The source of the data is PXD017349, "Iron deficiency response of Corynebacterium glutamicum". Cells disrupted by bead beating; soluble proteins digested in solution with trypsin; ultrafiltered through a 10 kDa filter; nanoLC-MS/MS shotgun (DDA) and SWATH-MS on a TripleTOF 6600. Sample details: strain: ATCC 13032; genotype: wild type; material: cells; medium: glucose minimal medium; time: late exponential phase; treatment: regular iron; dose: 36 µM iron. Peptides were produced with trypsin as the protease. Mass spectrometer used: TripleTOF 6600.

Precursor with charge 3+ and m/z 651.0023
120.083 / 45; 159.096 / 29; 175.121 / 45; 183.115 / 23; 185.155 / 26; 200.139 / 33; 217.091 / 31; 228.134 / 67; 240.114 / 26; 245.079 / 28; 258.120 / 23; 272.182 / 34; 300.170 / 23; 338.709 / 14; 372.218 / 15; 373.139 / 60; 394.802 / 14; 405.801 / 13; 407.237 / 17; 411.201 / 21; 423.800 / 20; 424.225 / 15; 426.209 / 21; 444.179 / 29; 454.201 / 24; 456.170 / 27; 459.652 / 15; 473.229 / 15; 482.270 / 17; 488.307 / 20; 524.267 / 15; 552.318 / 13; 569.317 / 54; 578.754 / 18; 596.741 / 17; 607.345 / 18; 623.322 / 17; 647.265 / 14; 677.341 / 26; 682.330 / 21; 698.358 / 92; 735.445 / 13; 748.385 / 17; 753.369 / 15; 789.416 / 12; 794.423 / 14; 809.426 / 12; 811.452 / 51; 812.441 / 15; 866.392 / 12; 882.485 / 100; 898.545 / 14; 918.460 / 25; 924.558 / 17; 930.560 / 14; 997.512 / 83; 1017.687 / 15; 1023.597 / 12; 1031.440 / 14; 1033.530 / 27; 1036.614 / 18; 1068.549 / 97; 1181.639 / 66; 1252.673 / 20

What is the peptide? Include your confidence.
GGLVDEQALADAIESGHIR (confident, 99%)

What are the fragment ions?
175.121 y1, 200.139 a3, 228.134 b3, 245.079 int. DE, 373.139 int. DEQ, 424.225 b5-H2O, 444.179 int. DEQA, 569.317 y5, 698.358 y6, 794.423 y7-NH3, 811.452 y7, 882.485 y8, 997.512 y9, 1068.549 y10, 1181.639 y11, 1252.673 y12

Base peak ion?
m/z 882.485 is y8: the last 8 residues (AIESGHIR), charge 1+.

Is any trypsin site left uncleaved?
Zero.

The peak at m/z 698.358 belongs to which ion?
Identity of m/z 698.358: y6 - the last 6 residues (ESGHIR), charge 1+.